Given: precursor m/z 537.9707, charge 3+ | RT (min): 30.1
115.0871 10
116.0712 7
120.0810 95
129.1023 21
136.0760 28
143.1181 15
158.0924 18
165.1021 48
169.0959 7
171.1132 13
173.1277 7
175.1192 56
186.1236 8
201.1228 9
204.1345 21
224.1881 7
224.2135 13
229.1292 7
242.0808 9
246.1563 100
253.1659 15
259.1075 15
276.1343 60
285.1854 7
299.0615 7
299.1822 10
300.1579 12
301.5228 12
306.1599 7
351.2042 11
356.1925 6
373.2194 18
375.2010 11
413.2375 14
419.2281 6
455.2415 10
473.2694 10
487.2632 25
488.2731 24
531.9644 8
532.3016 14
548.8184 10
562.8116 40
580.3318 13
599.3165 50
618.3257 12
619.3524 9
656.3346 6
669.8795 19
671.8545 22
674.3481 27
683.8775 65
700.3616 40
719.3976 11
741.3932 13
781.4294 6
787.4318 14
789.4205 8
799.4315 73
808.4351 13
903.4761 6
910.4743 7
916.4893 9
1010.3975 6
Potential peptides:
1) IRGNRVELGEIEAR (prob. 99%)
Elemental formula: C67H118N24O22
Theoretical neutral mass: 1610.8853 Da
Precursor mass error: +3.1 ppm
Cleavages seen: 9 of 13
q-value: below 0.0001
Neutral mass: 1610.890 Da
Stretches of unproven order: I1-R2, G3-R5, G9-E10
Explained peaks: internal-LG-CO at 143.1181, y1-NH3 at 158.0924, internal-LG at 171.1132, y1 at 175.1192, y2-NH3 at 229.1292, y2 at 246.1563, b2-NH3 at 253.1659, b5^2+ at 299.1822, y5-H2O^2+ at 300.1579, y3 at 375.2010, b7^2+ at 413.2375, precursor-H2O^3+ at 531.9644, precursor-NH3^3+ at 532.3016, b10^2+ at 562.8116, b5-NH3 at 580.3318, y5-H2O at 599.3165, b11^2+ at 619.3524, y6-H2O at 656.3346, y12^2+ at 671.8545, y6 at 674.3481, b12^2+ at 683.8775, b13^2+ at 719.3976, y13-NH3^2+ at 741.3932, y7 at 787.4318, b7-NH3 at 808.4351, y8 at 916.4893

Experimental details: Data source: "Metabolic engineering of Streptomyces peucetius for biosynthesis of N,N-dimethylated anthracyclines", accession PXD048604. The sample was taken from Streptomyces peucetius subsp. caesius. Cleavage enzyme: trypsin. The instrument was Q Exactive HF, and the fragmentation method was HCD.